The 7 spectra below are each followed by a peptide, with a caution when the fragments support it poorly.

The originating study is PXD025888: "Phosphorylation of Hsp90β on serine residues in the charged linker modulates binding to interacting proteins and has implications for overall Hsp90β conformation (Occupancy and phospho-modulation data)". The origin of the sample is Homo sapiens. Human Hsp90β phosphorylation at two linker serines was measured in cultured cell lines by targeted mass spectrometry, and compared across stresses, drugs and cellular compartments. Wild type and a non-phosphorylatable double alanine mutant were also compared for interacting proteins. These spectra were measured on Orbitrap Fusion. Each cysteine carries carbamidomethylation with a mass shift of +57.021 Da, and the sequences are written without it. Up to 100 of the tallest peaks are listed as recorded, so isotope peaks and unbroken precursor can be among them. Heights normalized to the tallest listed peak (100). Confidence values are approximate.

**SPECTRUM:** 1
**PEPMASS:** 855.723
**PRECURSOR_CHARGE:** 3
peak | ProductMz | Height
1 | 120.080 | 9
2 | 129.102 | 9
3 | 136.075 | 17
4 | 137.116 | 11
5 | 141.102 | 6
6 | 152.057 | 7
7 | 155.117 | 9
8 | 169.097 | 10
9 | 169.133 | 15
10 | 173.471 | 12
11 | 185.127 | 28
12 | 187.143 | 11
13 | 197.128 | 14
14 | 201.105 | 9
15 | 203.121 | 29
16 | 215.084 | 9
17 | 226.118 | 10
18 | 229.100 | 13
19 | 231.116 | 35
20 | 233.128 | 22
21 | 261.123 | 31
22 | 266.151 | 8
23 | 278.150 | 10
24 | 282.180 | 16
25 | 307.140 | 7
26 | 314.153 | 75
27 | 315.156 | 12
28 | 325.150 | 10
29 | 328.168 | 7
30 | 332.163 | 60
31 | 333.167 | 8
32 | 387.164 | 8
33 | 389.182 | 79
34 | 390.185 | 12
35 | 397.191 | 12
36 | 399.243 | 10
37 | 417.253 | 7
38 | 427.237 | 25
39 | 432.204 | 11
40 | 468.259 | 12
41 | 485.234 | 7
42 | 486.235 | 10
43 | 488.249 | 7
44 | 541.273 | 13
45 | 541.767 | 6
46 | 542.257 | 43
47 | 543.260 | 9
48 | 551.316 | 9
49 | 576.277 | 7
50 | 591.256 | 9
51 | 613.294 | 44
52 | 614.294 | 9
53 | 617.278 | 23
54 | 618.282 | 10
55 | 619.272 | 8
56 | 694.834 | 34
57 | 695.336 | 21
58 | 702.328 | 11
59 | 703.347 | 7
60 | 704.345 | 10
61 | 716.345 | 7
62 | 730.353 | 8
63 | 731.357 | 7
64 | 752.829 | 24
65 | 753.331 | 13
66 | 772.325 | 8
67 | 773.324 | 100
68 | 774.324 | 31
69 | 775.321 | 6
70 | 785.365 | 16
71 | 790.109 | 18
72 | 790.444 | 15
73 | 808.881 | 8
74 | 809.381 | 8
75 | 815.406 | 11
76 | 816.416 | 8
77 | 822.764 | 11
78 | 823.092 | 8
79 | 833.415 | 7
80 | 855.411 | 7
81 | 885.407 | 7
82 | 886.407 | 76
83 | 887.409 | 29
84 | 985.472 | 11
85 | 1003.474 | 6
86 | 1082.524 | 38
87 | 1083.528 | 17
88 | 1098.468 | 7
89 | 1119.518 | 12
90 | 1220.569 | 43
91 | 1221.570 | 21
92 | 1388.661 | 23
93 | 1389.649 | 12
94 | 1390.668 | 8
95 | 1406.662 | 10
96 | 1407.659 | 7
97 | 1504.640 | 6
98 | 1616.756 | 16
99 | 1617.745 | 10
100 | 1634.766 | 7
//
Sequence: VMTIPYQPMPASS[Phospho]PVICAGGQDR[Label:13C(6)15N(4)] (95%)
Monoisotopic mass: 2564.1502 Da
Bonds covered: 12 of 22
Source protein: Poly(rC)-binding protein 1 (PCBP1, Q15365)
Residues: 178-200
Neutral mass: 2564.147 Da
Assignments:
immonium Y 136.075
int(PA-28) 141.102
int(PA) 169.097
int(PV-28) 169.133
y1 185.127
int(PV) 197.128
int(PM-28) 201.105
a2 203.121
int(QP) 226.118
int(PM) 229.100
b2 231.116
int(PY-28) 233.128
int(PY) 261.123
b3-18 314.153
b3-18 M+1 315.156
b3 332.163
b3 M+1 333.167
y7^2 387.164
int(PYQ) 389.182
int(PYQ) M+1 390.185
int(PMPA) 397.191
b4-18 427.237
y4 485.234
int(PYQP) 486.235
int(PVICA) 541.273
y10^2 541.767
y5 542.257
y5 M+1 543.260
y11-98^2 576.277
y6 613.294
y6 M+1 614.294
int(PYQPM) 617.278
int(PYQPM) M+1 618.282
y14^2 752.829
y14^2 M+1 753.331
y7 773.324
y7 M+1 774.324
y7 M+2 775.321
b7-18 815.406
b7-18 M+1 816.416
b7 833.415
y8 886.407
y8 M+1 887.409
y9 985.472
y10 1082.524
y10 M+1 1083.528
y14-98 1406.662
y14-98 M+1 1407.659
y14 1504.640
y16-98 1634.766

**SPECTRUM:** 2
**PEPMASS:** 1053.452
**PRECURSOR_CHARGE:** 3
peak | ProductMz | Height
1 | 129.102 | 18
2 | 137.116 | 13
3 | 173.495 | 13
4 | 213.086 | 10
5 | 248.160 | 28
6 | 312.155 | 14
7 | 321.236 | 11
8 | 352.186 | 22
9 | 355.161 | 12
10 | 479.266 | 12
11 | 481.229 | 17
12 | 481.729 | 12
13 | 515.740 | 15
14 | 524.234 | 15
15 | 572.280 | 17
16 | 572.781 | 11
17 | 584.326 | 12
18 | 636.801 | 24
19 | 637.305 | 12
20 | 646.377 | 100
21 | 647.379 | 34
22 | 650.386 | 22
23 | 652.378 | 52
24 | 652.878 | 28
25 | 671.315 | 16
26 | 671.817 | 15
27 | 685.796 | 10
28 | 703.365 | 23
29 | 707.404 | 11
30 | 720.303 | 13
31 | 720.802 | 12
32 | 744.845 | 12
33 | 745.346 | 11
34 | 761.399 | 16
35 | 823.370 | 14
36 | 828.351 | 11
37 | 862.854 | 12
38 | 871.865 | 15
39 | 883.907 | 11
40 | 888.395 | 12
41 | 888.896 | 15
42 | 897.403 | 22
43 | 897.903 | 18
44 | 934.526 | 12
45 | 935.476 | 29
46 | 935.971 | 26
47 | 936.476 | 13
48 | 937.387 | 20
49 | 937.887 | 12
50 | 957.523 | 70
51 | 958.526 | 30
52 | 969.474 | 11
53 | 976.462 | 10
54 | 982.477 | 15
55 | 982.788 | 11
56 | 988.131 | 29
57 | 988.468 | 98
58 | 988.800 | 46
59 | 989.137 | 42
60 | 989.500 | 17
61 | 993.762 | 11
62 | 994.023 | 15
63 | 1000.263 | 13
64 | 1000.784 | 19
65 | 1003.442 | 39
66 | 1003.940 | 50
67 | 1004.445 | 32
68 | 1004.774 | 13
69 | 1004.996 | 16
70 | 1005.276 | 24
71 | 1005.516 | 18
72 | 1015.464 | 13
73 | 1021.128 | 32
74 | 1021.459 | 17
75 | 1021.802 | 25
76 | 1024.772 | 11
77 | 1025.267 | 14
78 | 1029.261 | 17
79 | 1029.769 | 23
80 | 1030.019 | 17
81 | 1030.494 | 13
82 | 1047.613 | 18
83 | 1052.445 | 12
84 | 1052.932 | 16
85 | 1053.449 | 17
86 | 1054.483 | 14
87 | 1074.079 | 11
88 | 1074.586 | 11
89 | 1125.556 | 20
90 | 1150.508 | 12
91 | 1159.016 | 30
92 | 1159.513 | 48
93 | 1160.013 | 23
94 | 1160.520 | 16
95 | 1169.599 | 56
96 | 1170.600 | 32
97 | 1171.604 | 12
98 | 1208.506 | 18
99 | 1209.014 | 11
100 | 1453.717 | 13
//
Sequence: RRQFDEES[Phospho]LES[Phospho]FSSMPDPVDPTTVTK (75%); RRQFDEES[Phospho]LESFS[Phospho]SMPDPVDPTTVTK (15%); RRQFDEES[Phospho]LESFSS[Phospho]MPDPVDPTTVTK (10%)
Too few site-determining ions to place the modification firmly.
Source protein: Pericentriolar material 1 protein (PCM1, Q15154)
Residues: 1250-1275
Neutral mass: 3157.334 Da
Assignments (first sequence):
y1-18 129.102
y2 248.160
int(DPV) 312.155
b5^2 352.186
y9^2 479.266
b7^2 481.229
b7^2 M+1 481.729
b8-98^2 515.740
int(PDPVD) 524.234
b9-98^2 572.280
b9-98^2 M+1 572.781
b10-98^2 636.801
b10-98^2 M+1 637.305
y6 646.377
y6 M+1 647.379
b10^2 685.796
b5 703.365
b11-98^2 720.303
b11-98^2 M+1 720.802
y7 761.399
y9 957.523
y9 M+1 958.526
prec^3 1053.449
y11 1169.599
y11 M+1 1170.600
y11 M+2 1171.604

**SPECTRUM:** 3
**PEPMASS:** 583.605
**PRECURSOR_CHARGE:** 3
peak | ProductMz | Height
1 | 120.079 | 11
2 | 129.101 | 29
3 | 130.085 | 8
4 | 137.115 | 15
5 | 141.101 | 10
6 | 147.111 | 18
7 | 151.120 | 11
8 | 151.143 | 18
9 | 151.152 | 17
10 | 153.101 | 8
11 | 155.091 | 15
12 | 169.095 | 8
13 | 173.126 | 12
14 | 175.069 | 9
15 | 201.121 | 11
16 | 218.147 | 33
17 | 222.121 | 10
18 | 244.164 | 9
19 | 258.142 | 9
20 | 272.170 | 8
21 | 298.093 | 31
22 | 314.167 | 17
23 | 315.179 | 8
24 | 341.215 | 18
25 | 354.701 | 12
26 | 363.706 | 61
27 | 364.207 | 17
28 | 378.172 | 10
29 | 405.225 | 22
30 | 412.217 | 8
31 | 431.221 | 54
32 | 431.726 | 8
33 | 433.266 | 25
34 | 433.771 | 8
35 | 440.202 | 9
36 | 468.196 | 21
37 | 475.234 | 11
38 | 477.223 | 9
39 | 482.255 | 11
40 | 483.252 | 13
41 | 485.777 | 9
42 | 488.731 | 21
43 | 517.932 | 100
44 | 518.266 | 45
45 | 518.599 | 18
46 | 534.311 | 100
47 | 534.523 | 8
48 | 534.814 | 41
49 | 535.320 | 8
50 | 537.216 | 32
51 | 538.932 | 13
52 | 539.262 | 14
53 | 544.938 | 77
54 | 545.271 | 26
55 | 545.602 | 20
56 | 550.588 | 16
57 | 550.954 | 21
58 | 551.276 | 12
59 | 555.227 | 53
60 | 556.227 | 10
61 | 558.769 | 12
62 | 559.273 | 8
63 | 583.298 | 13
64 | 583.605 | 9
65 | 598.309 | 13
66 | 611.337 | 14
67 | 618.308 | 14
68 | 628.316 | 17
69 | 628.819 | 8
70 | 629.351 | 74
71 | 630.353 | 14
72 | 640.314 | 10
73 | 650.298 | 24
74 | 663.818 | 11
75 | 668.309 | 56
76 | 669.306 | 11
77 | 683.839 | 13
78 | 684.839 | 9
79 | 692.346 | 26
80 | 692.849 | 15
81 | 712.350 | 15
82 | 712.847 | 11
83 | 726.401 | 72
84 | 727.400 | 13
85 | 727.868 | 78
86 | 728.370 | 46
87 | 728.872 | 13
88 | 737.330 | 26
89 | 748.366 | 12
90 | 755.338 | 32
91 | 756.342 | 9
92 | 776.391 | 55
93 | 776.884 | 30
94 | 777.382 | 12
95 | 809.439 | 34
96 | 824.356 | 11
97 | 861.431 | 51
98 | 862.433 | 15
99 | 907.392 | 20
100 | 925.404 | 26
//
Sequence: HCGLSLSST[Phospho]PPGKEAK (95%)
Monoisotopic mass: 1747.7964 Da
Bonds covered: 9 of 15
Source protein: Centromere protein U (CENPU, Q71F23)
Residues: 90-105
Neutral mass: 1747.793 Da
Assignments:
y1-18 129.101
y1-17 130.085
y1 147.111
y2-17 201.121
y2 218.147
y5-17^2 258.142
b2 298.093
y6^2 315.179
y7-18^2 354.701
y7^2 363.706
y7^2 M+1 364.207
b7^2 378.172
y8-98^2 405.225
int(PGKE) 412.217
a4 440.202
b4 468.196
int(PGKEA) 483.252
b5-18 537.216
b5 555.227
b5 M+1 556.227
prec^3 583.605
y6-18 611.337
y6 629.351
y6 M+1 630.353
a6 640.314
b6-18 650.298
b6 668.309
b6 M+1 669.306
y7 726.401
y7 M+1 727.400
b7-18 737.330
b7 755.338
b7 M+1 756.342
y8-98 809.439
b8-18 824.356
b9-98 925.404

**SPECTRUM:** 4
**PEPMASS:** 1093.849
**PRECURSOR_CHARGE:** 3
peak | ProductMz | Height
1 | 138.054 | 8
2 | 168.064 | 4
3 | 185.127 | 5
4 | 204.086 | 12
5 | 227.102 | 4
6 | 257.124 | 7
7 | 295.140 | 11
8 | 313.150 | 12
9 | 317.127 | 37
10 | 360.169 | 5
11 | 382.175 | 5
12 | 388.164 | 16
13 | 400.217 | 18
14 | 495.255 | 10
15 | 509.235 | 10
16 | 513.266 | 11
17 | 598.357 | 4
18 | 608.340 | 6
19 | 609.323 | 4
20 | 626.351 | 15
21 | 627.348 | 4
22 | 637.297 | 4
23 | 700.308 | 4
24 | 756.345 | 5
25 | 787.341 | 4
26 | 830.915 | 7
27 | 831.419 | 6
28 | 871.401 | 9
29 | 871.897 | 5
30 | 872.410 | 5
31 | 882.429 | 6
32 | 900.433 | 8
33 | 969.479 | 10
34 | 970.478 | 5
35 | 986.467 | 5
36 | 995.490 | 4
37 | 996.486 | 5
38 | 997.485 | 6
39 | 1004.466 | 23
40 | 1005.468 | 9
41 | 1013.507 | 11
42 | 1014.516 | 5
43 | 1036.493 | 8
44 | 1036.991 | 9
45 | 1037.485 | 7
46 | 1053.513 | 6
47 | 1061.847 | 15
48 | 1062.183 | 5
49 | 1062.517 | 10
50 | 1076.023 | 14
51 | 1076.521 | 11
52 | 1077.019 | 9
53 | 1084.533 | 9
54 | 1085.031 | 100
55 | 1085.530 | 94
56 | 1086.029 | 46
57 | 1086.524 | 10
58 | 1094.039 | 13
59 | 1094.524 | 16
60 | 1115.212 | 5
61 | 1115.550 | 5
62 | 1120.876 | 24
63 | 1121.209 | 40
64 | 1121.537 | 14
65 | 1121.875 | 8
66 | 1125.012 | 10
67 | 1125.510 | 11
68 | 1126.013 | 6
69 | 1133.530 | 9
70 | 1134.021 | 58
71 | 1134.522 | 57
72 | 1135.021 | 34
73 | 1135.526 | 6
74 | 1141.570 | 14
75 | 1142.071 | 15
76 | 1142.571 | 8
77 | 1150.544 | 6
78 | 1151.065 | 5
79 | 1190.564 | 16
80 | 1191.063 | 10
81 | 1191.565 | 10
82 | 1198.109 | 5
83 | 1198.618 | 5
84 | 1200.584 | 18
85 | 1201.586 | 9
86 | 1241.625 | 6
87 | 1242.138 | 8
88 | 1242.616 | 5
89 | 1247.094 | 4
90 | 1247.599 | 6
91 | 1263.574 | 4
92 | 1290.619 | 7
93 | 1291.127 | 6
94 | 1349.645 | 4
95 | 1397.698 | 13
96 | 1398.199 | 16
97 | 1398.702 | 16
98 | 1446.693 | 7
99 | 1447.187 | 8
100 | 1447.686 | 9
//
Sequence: MGQAPSQSLLPPAQDQPR[Label:13C(6)15N(4)]S[Phospho]PVPSAFSDQSR[Label:13C(6)15N(4)] (99%)
Monoisotopic mass: 3278.5294 Da
Bonds covered: 10 of 29
Source protein: Serine/arginine repetitive matrix protein 2 (SRRM2, Q9UQ35)
Residues: 2431-2460
Neutral mass: 3278.525 Da
Assignments:
y1 185.127
int(GQA) 257.124
int(PSQ-18) 295.140
int(PSQ) 313.150
b3 317.127
a4 360.169
b4 388.164
y3 400.217
int(PPAQD) 509.235
int(PSQSL) 513.266
int(PSQSLL) 626.351
int(PSQSLL) M+1 627.348
int(PPAQDQ) 637.297
b7 700.308
b8 787.341
y15-98^2 830.915
y15-98^2 M+1 831.419
b10-18 995.490
b10-17 996.486
b10-17 M+1 997.485
y9 1004.466
y9 M+1 1005.468
b10 1013.507
b10 M+1 1014.516
y20-98^2 1085.031
y20-98^2 M+1 1085.530
y20-98^2 M+2 1086.029
y20-98^2 M+3 1086.524
y20-18^2 1125.012
y20-18^2 M+1 1125.510
y20-18^2 M+2 1126.013
y20^2 1134.021
y20^2 M+1 1134.522
y20^2 M+2 1135.021
y20^2 M+3 1135.526
y21-98^2 1141.570
y21-98^2 M+1 1142.071
y21-98^2 M+2 1142.571
y21^2 1190.564
y21^2 M+1 1191.063
y21^2 M+2 1191.565
y22-98^2 1198.109
y22-98^2 M+1 1198.618
y11 1200.584
y11 M+1 1201.586
y23-98^2 1241.625
y23-98^2 M+1 1242.138
y22^2 1247.094
y22^2 M+1 1247.599
y23^2 1290.619
y23^2 M+1 1291.127
y26-98^2 1397.698
y26-98^2 M+1 1398.199
y26-98^2 M+2 1398.702
y26^2 1446.693
y26^2 M+1 1447.187
y26^2 M+2 1447.686

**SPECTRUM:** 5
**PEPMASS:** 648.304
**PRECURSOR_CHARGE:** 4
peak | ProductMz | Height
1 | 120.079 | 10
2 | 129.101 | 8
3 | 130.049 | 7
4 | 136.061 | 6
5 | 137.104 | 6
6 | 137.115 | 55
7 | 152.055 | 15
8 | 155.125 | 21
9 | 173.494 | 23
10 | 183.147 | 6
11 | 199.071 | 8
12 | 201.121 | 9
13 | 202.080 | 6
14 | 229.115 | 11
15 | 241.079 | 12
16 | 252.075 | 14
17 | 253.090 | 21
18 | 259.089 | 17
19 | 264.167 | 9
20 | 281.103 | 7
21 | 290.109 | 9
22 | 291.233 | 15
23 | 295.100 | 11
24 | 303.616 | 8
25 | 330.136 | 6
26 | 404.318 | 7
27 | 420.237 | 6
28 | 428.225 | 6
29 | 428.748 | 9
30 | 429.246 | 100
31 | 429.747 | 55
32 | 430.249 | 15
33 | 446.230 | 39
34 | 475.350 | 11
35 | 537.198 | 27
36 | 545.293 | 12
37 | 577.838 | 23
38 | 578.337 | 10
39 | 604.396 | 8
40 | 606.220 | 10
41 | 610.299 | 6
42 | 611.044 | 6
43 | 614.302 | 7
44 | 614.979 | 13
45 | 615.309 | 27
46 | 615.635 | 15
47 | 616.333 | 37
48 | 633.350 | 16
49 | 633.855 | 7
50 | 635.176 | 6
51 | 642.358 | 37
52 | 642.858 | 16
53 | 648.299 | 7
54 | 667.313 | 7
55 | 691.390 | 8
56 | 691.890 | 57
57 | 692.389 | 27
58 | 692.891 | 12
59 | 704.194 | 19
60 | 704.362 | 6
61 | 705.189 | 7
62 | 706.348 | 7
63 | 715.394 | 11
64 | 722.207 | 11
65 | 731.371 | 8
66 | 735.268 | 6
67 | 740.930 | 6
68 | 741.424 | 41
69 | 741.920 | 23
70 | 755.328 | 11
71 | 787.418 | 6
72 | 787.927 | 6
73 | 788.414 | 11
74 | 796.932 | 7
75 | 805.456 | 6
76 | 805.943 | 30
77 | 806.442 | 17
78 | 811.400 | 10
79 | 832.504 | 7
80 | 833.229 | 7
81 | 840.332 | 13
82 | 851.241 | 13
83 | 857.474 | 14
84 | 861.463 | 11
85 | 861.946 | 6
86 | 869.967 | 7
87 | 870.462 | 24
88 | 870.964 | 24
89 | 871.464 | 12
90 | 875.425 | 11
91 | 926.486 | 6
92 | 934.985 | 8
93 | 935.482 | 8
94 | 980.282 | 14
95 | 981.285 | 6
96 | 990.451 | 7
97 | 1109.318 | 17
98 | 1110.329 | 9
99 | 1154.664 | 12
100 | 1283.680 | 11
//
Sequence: DHSS[Phospho]QSEEEVVEGEK[Label:13C(6)15N(2)]EVEALK[Label:13C(6)15N(2)]K[Label:13C(6)15N(2)] (75%); DHS[Phospho]SQSEEEVVEGEK[Label:13C(6)15N(2)]EVEALK[Label:13C(6)15N(2)]K[Label:13C(6)15N(2)] (20%)
Too few site-determining ions to place the modification firmly.
Source protein: BCL2/adenovirus E1B 19 kDa protein-interacting protein 3-like (BNIP3L, O60238)
Residues: 115-136
Neutral mass: 2589.187 Da
Assignments (first sequence):
y1-18 137.115
y1 155.125
b2 253.090
y2 291.233
y3 404.318
y4 475.350
b5-98 537.198
y10^2 577.838
y10^2 M+1 578.337
y5 604.396
y11-18^2 633.350
y11-18^2 M+1 633.855
b5 635.176
y11^2 642.358
y11^2 M+1 642.858
prec^4 648.299
y12^2 691.890
y12^2 M+1 692.389
y12^2 M+2 692.891
b6-18 704.194
b6-17 705.189
b6 722.207
y13^2 741.424
y13^2 M+1 741.920
y14-18^2 796.932
y14^2 805.943
y14^2 M+1 806.442
y7 832.504
b7-18 833.229
b7 851.241
y15-18^2 861.463
y15-17^2 861.946
y15^2 870.462
y15^2 M+1 870.964
y15^2 M+2 871.464
y16-17^2 926.486
y16^2 934.985
y16^2 M+1 935.482
b8 980.282
b8 M+1 981.285
b9 1109.318
b9 M+1 1110.329
y10 1154.664

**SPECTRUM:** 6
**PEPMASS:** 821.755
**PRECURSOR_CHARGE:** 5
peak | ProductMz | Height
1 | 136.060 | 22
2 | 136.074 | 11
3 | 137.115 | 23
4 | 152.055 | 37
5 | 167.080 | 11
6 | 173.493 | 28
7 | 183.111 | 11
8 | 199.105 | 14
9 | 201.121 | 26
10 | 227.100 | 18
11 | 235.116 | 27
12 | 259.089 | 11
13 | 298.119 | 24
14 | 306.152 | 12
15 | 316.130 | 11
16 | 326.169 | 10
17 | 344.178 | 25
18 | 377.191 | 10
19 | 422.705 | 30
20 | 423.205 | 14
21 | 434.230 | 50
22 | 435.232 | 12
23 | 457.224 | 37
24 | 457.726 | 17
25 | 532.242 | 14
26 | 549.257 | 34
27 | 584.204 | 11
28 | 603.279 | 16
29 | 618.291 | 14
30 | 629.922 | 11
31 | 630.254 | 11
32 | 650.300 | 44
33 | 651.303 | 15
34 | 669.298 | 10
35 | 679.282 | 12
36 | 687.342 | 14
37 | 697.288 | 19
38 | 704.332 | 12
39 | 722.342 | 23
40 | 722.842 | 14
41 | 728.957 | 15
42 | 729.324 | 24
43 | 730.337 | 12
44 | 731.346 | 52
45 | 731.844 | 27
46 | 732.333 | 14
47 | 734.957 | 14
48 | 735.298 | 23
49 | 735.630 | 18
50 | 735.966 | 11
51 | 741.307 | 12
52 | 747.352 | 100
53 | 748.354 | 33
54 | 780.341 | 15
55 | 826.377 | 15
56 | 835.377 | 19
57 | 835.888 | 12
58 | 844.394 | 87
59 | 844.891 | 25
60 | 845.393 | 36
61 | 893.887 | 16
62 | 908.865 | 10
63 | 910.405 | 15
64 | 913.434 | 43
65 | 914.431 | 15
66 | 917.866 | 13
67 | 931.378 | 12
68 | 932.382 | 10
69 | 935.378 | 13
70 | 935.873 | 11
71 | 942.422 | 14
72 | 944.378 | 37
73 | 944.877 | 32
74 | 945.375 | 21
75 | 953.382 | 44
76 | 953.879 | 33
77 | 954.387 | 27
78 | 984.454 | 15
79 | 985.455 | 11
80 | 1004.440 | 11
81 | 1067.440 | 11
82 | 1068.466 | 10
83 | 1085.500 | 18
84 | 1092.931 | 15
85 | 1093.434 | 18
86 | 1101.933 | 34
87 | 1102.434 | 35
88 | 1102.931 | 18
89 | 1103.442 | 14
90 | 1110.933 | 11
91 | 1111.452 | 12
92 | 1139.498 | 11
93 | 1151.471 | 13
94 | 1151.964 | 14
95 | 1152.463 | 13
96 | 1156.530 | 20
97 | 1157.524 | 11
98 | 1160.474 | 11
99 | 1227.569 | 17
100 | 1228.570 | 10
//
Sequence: EEMGHLMQAEDTSHHTAPMSVPEPHAATAS[Phospho]PPTDGTTR (99%)
Monoisotopic mass: 4103.7449 Da
Bonds covered: 14 of 37
Source protein: Microtubule-associated protein 1A (MAP1A, P78559)
Residues: 1235-1272
Neutral mass: 4103.739 Da
Assignments:
int(PT) 199.105
int(PE) 227.100
int(PH) 235.116
b2 259.089
int(PMS-18) 298.119
int(PHA) 306.152
int(PMS) 316.130
int(VPE) 326.169
int(PHAA) 377.191
y8^2 422.705
y8^2 M+1 423.205
y4 434.230
y4 M+1 435.232
int(PEPHA) 532.242
y5 549.257
b5 584.204
int(PEPHAA) 603.279
y6 650.300
y6 M+1 651.303
a6 669.298
b6-18 679.282
b6 697.288
y7-17 730.337
y15-98^2 731.346
y15-98^2 M+1 731.844
y15-98^2 M+2 732.333
y7 747.352
y7 M+1 748.354
y15^2 780.341
y8 844.394
y8 M+1 845.393
b16-18^2 908.865
y9-98 913.434
y9-98 M+1 914.431
b16^2 917.866
b17-18^2 944.378
b17-18^2 M+1 944.877
b17-18^2 M+2 945.375
b17^2 953.382
b17^2 M+1 953.879
b17^2 M+2 954.387
y10-98 984.454
y10-98 M+1 985.455
b19^2 1067.440
y11-98 1085.500
b20-18^2 1101.933
b20-18^2 M+1 1102.434
b20-18^2 M+2 1102.931
b20-18^2 M+3 1103.442
b20^2 1110.933
b20^2 M+1 1111.452
b21-18^2 1151.471
b21-18^2 M+1 1151.964
b21-18^2 M+2 1152.463
y12-98 1156.530
y12-98 M+1 1157.524
b21^2 1160.474
y13-98 1227.569
y13-98 M+1 1228.570

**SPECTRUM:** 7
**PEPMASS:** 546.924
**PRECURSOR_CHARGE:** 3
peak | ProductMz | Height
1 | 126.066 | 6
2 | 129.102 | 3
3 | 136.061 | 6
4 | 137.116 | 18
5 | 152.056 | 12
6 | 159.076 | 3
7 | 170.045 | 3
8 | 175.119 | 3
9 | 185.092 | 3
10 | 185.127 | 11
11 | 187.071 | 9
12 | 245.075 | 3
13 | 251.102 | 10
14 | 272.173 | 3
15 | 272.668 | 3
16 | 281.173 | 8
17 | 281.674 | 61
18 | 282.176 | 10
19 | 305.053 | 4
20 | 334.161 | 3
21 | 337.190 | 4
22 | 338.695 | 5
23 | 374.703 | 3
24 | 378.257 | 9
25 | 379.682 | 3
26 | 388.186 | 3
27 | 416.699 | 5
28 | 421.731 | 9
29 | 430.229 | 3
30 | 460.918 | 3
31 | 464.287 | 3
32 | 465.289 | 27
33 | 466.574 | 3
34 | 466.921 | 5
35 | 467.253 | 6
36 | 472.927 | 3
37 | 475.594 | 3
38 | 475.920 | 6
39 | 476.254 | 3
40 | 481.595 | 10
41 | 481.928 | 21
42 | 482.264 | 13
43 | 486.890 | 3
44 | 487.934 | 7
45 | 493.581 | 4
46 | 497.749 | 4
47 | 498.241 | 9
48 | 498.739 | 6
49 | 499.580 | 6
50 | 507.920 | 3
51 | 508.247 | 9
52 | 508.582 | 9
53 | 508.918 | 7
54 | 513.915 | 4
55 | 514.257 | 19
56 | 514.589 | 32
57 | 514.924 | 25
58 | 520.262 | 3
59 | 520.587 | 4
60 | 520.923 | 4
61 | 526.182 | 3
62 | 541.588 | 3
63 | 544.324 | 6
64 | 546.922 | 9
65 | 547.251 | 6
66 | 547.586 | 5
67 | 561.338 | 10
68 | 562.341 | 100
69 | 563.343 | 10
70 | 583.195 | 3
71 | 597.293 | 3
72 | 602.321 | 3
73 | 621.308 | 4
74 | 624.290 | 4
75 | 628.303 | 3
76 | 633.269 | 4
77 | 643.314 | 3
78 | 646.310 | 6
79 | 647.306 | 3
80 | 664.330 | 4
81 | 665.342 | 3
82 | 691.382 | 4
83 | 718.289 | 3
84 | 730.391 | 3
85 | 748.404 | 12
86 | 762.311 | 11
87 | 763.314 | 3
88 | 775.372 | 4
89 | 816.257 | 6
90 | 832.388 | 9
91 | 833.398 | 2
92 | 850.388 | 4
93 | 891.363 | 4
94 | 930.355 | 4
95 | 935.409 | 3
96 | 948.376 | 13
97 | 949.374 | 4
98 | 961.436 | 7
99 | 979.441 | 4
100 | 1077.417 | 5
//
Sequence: K[Label:13C(6)15N(2)]LTS[Phospho]DEEGEPSGK[Label:13C(6)15N(2)]R[Label:13C(6)15N(4)] (65%); K[Label:13C(6)15N(2)]LT[Phospho]SDEEGEPSGK[Label:13C(6)15N(2)]R[Label:13C(6)15N(4)] (35%)
Too few site-determining ions to place the modification firmly.
Source protein: RNA polymerase-associated protein LEO1 (LEO1, Q8WVC0)
Residues: 627-640
Neutral mass: 1637.750 Da
Assignments (first sequence):
int(EG-28) 159.076
int(PS) 185.092
y1 185.127
int(EG) 187.071
int(DE) 245.075
y5-18^2 272.668
int(SGK[Label:13C(6)15N(2)]) 281.173
y5^2 281.674
y5^2 M+1 282.176
y6-18^2 337.190
y7^2 374.703
y3 378.257
y4 465.289
y5-18 544.324
prec^3 546.922
prec^3 M+1 547.251
prec^3 M+2 547.586
y5 562.341
y5 M+1 563.343
b5 633.269
b6-98 664.330
y6 691.382
y7-18 730.391
y7 748.404
b6 762.311
b6 M+1 763.314
b7 891.363
b8 948.376
b8 M+1 949.374
b9-98 979.441
b9 1077.417